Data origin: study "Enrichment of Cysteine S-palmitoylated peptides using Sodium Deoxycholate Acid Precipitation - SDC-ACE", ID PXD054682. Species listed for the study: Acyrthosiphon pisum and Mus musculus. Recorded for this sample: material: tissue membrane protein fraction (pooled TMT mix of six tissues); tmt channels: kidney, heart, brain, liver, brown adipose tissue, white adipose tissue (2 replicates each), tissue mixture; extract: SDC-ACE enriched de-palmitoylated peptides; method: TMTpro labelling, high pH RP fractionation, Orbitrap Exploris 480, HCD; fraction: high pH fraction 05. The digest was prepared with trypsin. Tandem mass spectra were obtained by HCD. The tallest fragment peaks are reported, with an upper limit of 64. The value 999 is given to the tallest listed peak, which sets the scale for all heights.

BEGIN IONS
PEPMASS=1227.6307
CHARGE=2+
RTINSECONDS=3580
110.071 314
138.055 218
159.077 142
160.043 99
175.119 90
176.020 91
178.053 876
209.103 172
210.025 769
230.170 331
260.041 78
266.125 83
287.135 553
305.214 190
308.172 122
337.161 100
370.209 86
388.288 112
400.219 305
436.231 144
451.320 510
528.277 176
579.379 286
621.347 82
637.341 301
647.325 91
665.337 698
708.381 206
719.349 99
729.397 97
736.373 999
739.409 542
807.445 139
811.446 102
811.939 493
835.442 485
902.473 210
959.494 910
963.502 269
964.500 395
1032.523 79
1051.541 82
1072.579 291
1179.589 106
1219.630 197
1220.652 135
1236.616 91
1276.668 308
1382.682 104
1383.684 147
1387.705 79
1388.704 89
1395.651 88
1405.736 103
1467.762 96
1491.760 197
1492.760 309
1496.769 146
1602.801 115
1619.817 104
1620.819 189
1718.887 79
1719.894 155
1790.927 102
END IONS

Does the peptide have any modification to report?
Yes (carbamidomethylation on C17 and a TMTpro tag on K19).

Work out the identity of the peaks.
Imm-H = 110.07; b2 = 159.08; internal HA = 209.10; internal QH = 266.13; b3 = 287.14; cleaved tag = 305.21; internal HAV = 308.17; internal QHA = 337.16; internal QLQ = 370.21; b4 = 400.22; internal QHAV = 436.23; y1 = 451.32; b5 = 528.28; y2 = 579.38; a6 = 637.34; b6-18 = 647.33; b6 = 665.34; a7 = 708.38; b7-17 = 719.35; b7 = 736.37; y3 = 739.41; a8 = 807.45; b8 = 835.44; y4 = 902.47; y5 = 959.49; b9 = 963.50; b10-18 = 1032.52; y6 = 1072.58; y8 = 1276.67; b13 = 1382.68; b13 isotope = 1383.68; y9-17 = 1387.71; y9-17 isotope = 1388.70; y10 = 1491.76; y10 isotope = 1492.76; y11-17 = 1602.80; y11 = 1619.82; y11 isotope = 1620.82; y12 = 1718.89; y12 isotope = 1719.89

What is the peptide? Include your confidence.
SAQLQHAVQSQGFIGYC(+57.02)QK(+304.21) - confident

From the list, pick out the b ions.
b2, b3, b4, b5, b6, b7, b8, b9 and b13.